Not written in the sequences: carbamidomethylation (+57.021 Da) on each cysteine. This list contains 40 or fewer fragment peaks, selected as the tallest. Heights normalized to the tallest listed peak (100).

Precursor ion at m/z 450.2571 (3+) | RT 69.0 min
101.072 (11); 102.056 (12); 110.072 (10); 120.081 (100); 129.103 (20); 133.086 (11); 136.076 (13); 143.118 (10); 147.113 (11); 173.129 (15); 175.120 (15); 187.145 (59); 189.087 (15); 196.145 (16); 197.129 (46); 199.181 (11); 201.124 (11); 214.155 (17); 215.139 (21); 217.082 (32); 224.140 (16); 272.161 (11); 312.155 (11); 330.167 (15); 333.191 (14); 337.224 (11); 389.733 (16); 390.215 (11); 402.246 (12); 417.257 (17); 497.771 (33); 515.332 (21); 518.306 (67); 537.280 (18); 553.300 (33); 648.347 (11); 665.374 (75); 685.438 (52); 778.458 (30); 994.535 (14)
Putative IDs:
* QLLSELFTNRK: 0.80
* QLISELFTNRK: 0.15
Observed mass: 1347.749 Da
Fragment matches (top candidate):
mz,ion
120.08,imm F
665.37,y5
518.31,y4
553.30,b5-H2O
497.77,y8++
217.08,internal-SE
778.46,y6
129.10,y1-H2O
417.26,y3
214.16,a2
224.14,b2-H2O
389.73,y6++
189.09,internal-SE-CO
330.17,internal-LSE
173.13,internal-LS-CO
333.19,y5++
994.54,y8
102.06,imm E
337.22,b3-H2O
101.07,a1
201.12,internal-LS
648.35,y5-NH3
147.11,y1
312.16,internal-LSE-H2O

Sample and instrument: Source species: Homo sapiens. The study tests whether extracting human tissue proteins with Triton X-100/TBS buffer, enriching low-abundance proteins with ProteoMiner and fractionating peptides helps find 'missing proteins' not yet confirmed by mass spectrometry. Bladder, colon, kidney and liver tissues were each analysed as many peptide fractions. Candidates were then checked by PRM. Sample details: material: liver tissue; method: LC-MS/MS, Q Exactive HF. Ion dissociation was performed by HCD.